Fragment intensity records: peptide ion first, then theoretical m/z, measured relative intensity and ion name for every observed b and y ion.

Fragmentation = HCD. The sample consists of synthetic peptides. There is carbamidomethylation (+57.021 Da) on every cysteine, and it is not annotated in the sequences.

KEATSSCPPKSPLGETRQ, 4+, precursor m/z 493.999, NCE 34
147.076 7 y1
302.650 1 b6^2
303.178 3 y2
329.182 3 b3
382.666 1 b7^2
400.717 3 y7^2
403.891 4 y11^3
404.225 42 y3
430.230 5 b4
508.280 4 y9^2
515.256 3 y14^3
517.262 8 b5
533.268 13 y4
543.766 6 b10^2
556.807 15 y10^2
587.282 59 b11^2
590.289 100 y5
604.294 14 b6
605.333 53 y11^2
635.808 4 b12^2
685.348 2 y12^2
703.373 5 y6
764.324 14 b7
800.426 11 y7
861.377 2 b8
887.458 9 y8
1015.553 2 y9
1112.606 2 y10

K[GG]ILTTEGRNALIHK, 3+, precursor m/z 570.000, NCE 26
147.113 7 y1
284.172 7 y2
356.229 13 b2
397.256 2 y3
454.775 9 y8^2
469.313 7 b3
519.296 2 y9^2
569.820 19 y10^2
599.831 2 b10^2
620.344 27 y11^2
656.373 8 b11^2
676.886 100 y12^2
712.915 8 b12^2
733.428 16 y13^2
781.444 10 b13^2
800.451 3 b6
1424.822 2 b12

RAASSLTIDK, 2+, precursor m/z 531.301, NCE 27
147.113 71 y1
262.140 100 y2
293.669 2 b6^2
344.193 15 b7^2
375.224 21 y3
386.215 3 b4
473.247 6 b5
476.271 12 y4
586.331 36 b6
589.356 1 y5
687.378 63 b7
800.462 80 b8
834.457 2 y8
905.494 7 y9
915.489 91 b9

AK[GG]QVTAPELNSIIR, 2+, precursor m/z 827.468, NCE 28
175.119 4 y1
288.203 2 y2
314.182 18 b2
442.241 23 b3
471.274 2 y8^2
488.319 3 y4
541.309 19 b4
602.362 4 y5
642.357 11 b5
670.880 1 y12^2
713.394 23 b6
715.446 4 y6
791.949 5 y13^2
844.489 2 y7
941.541 100 y8
1012.579 38 y9
1113.626 79 y10
1212.695 40 y11
1340.753 44 y12

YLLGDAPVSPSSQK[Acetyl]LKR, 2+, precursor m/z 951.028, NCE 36
175.119 11 y1
277.155 28 b2
303.214 3 y2
390.239 1 b3
416.298 4 y3
493.293 8 y8^2
536.809 11 y9^2
634.870 10 y11^2
670.388 2 y12^2
714.462 2 y5
801.494 5 y6
812.954 1 y15^2
888.526 6 y7
985.579 54 y8
1072.611 49 y9
1171.679 15 y10
1268.732 100 y11
1339.769 25 y12
1454.796 6 y13
1511.818 13 y14
1624.902 4 y15

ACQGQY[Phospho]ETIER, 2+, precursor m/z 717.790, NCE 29
175.119 10 y1
232.075 35 b2
304.162 20 y2
360.134 10 b3
417.155 4 b4
417.246 11 y3
509.716 5 y7^2
518.293 19 y4
538.226 4 y8^2
602.256 21 y9^2
647.336 16 y5
682.271 18 y10^2
788.243 2 b6
890.366 34 y6
917.286 1 b7
1018.424 11 y7
1075.446 100 y8

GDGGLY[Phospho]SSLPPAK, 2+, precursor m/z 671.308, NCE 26
147.113 11 y1
173.056 2 b2
218.150 2 y2
230.077 2 b3
287.099 3 b4
315.203 13 y3
400.183 8 b5
412.255 100 y4
525.340 3 y5
528.262 15 y9^2
556.773 10 y10^2
585.284 13 y11^2
612.372 7 y6
643.212 5 b6
699.404 26 y7
930.360 11 b9
942.433 48 y8
1055.517 9 y9
1112.539 6 y10
1169.560 2 y11
1195.503 2 b12

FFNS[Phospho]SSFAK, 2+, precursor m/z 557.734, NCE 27
147.113 9 y1
218.150 4 y2
295.144 50 b2
365.218 7 y3
409.187 8 b3
410.665 1 y7^2
484.200 6 y8^2
706.281 26 y6
820.324 100 y7
967.392 28 y8